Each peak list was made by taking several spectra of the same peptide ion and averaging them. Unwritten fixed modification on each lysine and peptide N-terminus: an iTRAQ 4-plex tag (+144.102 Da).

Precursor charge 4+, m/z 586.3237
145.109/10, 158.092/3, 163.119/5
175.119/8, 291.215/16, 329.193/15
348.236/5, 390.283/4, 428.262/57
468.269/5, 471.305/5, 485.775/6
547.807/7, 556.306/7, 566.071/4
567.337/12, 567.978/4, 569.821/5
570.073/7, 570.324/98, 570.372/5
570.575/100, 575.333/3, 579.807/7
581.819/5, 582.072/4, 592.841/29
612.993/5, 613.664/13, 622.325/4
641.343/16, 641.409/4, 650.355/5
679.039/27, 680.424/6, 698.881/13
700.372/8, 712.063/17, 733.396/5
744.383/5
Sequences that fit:
* VLM[Oxidation]ATNRPDTLDSALVRPGR [confident]
Mods: oxidation on M3; Molecular formula: C96[13C]3H172N31[15N]O31S; Calculated mass: 2341.2658 Da; Explained intensity: 77%; Order not shown by the fragments: L2-M3, N6-R7, T10-L11, S13-R17, P18-G19
Fragment ions: {"145.109": "tag ion", "158.092": "y1-NH3", "175.119": "y1", "329.193": "y3", "428.262": "y8++", "468.269": "y4-NH3", "485.775": "y9++", "556.306": "y15+++", "567.337": "y5-NH3", "570.324": "parent-CH4SO++++", "570.575": "parent-CH4SO++++ iso1", "575.333": "b4", "579.807": "b9++", "581.819": "parent-H2O++++", "582.072": "parent-NH3++++", "592.841": "y11++", "613.664": "y17+++", "641.343": "y12-H2O++", "650.355": "y12++", "680.424": "y6-NH3", "698.881": "y13++", "700.372": "y19+++", "744.383": "b12++"}

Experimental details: The sample originates from Plasmodium falciparum. Fragmented by HCD.